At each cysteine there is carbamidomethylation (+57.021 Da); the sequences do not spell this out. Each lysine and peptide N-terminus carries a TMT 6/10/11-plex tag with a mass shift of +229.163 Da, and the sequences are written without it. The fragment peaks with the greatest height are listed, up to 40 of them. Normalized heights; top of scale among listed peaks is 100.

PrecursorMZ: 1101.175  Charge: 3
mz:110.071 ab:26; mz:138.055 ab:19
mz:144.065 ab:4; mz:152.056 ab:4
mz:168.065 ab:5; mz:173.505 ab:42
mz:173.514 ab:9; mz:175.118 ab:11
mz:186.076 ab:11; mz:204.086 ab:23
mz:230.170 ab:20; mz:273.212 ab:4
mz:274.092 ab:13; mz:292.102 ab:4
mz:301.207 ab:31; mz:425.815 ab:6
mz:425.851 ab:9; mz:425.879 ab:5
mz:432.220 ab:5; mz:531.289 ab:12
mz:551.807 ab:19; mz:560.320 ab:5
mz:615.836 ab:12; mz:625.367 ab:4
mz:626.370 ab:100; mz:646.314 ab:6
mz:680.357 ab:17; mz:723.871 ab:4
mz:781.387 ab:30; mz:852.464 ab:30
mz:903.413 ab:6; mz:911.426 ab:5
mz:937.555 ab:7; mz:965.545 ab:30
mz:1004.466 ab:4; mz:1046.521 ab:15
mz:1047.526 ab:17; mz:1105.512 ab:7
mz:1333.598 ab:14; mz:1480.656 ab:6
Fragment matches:
mz,ion
175.118,y1 +R
432.220,y3 +QE
531.289,y4 +V
646.314,y5 +D
903.413,y7 +QE
1004.466,y8 +T
1105.512,y9 +T
1333.598,y11 +NN
1480.656,y12 +F
301.207,b1 +A
626.370,b4 +PLD
852.464,b6 +PE
965.545,b7 +L
551.807,b8 2+ +H
615.836,b9 2+ +Q
680.357,b10 2+ +E
723.871,b11 2+ +S
781.387,b12 2+ +D
911.426,b14 2+ +ME
273.212,a1
937.555,a7
110.071,Imm-H
230.170,tag ion
Best candidate: APLDPELHQESDMEFNNTTQEDVQER
How sure: very strong
PTMs: only the fixed ones
Monoisotopic mass: 3300.5044 Da
Explained intensity: 67%
Bond coverage: 18 of 25
From protein: Golgin subfamily B member 1 (GOLGB1, Q14789)
Taxon: Homo sapiens
Observed mass: 3300.503 Da
Stretches of unproven order: P2-D4, P5-E6, M13-E14, Q20-E21, Q24-E25

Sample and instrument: The sample was prepared from Homo sapiens. Experimental condition: material: pituitary tumour tissue; clinical group: non-functioning pituitary tumour; extract: TiO2 phosphopeptide enrichment; tmt channels: non-invasive/non-recurrent (126), invasive (127, 129), recurrent (130); fraction: bRPLC fraction 5. Cleaved with trypsin. Acquired on LTQ Orbitrap with HCD.